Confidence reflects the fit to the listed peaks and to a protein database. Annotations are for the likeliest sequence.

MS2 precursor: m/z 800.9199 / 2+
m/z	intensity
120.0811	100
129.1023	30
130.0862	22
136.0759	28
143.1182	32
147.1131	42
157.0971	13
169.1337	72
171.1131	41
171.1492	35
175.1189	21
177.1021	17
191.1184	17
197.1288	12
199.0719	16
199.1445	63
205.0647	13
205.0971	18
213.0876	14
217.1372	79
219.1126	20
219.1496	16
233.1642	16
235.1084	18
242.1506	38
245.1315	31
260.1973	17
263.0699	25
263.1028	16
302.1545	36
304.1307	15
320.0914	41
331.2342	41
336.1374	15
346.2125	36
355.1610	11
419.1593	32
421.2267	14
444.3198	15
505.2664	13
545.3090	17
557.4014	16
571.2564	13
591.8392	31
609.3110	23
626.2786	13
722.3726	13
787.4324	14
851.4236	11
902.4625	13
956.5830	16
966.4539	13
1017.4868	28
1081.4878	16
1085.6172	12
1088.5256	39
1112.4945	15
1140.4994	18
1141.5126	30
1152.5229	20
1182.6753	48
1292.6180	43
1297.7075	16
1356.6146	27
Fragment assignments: y1 +K at 147.1131, y2 +I at 260.1973, y3 +A at 331.2342, y4 +I at 444.3198, y5 +L at 557.4014, y9 at 956.5830, y10 +E at 1085.6172, y11 +P at 1182.6753, y11++ at 591.8392, y12 +D at 1297.7075, b2 +VG at 157.0971, b3 +M(+15.99) at 304.1307, b4 +D at 419.1593, y1-NH3 at 130.0862, b4-CH4SO at 355.1610, b11-NH3 at 1140.4994, a2 at 129.1023, int GM(+15.99)D at 320.0914, int PEGDNI at 626.2786
Candidate: VGM(+15.99)DPEGDNILIAIK
Probability: 99%
Modified residues: oxidation on M3; Chemical formula: C69H117N17O24S; Monoisotopic mass: 1599.8178 Da; Precursor mass error: +4.6 ppm; Intensity explained: 27%; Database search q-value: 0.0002; From protein: Exportin-7 (xpo-7, Q18476); Position in protein: 966-980; Taxon: Caenorhabditis elegans; Observed mass: 1599.825 Da; Stretches of unproven order: V1-G2, G7-I10

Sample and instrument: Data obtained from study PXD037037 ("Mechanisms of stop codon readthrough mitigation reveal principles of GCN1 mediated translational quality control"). Species in the dataset: Caenorhabditis elegans and Homo sapiens. Digestion was done with trypsin. Spectra were recorded on Q Exactive HF using HCD fragmentation.